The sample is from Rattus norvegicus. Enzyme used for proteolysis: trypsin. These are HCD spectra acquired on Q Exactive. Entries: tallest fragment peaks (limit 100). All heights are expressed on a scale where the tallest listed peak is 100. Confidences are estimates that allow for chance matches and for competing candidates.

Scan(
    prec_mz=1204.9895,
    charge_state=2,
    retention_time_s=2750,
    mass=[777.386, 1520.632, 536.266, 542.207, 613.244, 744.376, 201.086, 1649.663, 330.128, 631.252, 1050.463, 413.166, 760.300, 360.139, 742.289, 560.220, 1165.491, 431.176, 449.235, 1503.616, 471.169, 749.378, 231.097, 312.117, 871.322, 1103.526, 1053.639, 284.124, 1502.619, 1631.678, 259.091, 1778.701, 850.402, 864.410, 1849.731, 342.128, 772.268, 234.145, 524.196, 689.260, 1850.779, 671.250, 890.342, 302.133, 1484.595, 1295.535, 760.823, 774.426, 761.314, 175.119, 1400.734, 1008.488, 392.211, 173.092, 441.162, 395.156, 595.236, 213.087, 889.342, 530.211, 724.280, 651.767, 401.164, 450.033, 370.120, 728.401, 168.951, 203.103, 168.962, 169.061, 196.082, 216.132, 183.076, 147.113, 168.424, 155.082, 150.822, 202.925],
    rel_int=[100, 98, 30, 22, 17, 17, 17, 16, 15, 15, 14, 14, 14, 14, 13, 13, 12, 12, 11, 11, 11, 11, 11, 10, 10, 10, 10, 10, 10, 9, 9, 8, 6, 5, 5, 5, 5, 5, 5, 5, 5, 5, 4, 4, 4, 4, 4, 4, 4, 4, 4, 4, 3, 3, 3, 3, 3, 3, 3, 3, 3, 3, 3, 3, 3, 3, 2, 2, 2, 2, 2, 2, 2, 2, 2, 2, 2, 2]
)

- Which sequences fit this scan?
    AETEEAEEPEEDGEDNVSGSASK (confidence 0.99)

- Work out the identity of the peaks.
  y1 (147.113); y2 (234.145); y4 (392.211); y5 (449.235); y6 (536.266); y8 (749.378); y9 (864.410); y11 (1050.463); y12 (1165.491); y15 (1520.632); y15++ (760.823); y16 (1649.663); y17 (1778.701); y18 (1849.731); b2 (201.086); b3 (302.133); b4 (431.176); b5 (560.220); b6 (631.252); b7 (760.300); b8 (889.342); y2-H2O (216.132); y15-H2O (1502.619); y15-NH3 (1503.616); y16-H2O (1631.678); b2-H2O (183.076); b3-H2O (284.124); b4-H2O (413.166); b5-H2O (542.207); b6-H2O (613.244); b7-H2O (742.289); b8-H2O (871.322); a2 (173.092); int. ET-CO (203.103); int. ET-H2O (213.087); int. ET (231.097); int. EE (259.091); int. EEA-H2O (312.117); int. EEA (330.128); int. ETE-H2O (342.128); int. ETE (360.139); int. PEED (471.169)

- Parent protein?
  Microtubule-associated protein 1B (Map1b, P15205), residues 939 to 961.

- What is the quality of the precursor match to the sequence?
  Theoretical m/z = 1204.9884, thus error = +0.9 ppm.

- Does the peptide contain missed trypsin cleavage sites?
  Count: 0.